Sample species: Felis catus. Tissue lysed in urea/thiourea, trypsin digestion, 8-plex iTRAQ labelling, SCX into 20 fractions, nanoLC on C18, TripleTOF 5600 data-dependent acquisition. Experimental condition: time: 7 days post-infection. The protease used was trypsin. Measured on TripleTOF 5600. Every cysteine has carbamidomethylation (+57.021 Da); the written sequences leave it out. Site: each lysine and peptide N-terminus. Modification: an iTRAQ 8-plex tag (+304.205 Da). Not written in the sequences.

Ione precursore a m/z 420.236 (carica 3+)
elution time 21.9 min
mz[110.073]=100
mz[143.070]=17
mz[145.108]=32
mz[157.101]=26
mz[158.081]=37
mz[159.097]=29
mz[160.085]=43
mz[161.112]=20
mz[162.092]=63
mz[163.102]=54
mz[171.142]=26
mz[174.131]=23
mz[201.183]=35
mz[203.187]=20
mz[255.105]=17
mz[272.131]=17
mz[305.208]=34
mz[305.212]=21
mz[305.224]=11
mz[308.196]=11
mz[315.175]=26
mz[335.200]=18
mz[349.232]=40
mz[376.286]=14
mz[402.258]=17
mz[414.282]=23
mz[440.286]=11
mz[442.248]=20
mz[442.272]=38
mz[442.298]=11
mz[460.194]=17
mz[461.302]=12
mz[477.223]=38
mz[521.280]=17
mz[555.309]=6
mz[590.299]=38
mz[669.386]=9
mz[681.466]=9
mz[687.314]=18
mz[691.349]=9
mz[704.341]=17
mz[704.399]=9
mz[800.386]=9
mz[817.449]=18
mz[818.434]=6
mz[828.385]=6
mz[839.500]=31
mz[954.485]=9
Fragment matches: 477.223 (y_4), 590.299 (y_5), 704.341 (y_6), 817.449 (y_7), 442.272 (b_1), 669.386 (b_3), 335.200 (b_3^2), 839.500 (b_5), 272.131 (y_2-17), 460.194 (y_4-17), 687.314 (y_6-17), 414.282 (a_1), 110.073 (imm(H)), 305.212 (whole tag)
Peptide: HLNLGMNR
Reliability: very strong, 99%
Lower-ranked matches: none in contention
Molecular formula: C46[13C]7H91N18[15N]O14S; Calculated mass: 1257.6919 Da; Intensity explained: 35%; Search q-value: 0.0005; Source protein: Disease resistance R13L4/SHOC-2-like LRR domain-containing protein (RSU1, A0ABI7YT75); Protein's organism: Felis catus; Observed mass: 1257.686 Da